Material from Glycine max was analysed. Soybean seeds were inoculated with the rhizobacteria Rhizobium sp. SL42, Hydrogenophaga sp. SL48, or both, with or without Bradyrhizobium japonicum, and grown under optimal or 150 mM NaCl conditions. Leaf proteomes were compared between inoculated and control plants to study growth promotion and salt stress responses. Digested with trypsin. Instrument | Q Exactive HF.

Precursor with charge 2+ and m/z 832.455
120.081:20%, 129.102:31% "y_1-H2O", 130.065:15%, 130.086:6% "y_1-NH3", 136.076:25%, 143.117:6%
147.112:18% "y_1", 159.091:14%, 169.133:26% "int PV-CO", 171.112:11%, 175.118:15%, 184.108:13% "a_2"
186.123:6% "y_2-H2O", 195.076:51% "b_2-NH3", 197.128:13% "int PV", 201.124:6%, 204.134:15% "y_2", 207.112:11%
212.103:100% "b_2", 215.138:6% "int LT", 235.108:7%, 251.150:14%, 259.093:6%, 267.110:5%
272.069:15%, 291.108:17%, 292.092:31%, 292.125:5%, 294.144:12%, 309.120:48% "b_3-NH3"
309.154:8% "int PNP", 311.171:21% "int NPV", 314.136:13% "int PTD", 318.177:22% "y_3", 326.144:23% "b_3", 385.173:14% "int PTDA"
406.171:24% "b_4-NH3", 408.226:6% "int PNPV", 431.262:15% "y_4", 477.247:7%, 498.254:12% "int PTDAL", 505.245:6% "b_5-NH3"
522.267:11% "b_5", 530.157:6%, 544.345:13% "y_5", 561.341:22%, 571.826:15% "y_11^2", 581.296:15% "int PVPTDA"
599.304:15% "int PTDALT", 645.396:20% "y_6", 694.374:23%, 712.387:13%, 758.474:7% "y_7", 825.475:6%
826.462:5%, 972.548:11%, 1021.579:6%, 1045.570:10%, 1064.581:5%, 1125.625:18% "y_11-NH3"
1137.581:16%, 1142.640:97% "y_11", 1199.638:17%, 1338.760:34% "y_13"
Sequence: NPNPVPTDALTLLNGK 0.99
Molecular formula: C73H122N20O24 | Monoisotopic mass: 1662.8941 Da | Intensity explained: 66% | Backbone bonds with an ion: 10 of 15 | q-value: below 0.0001 | Source protein: Plastid lipid-associated protein/fibrillin conserved domain-containing protein (LOC100806895, I1MFL4) | Species: Glycine max | Observed mass: 1662.895 Da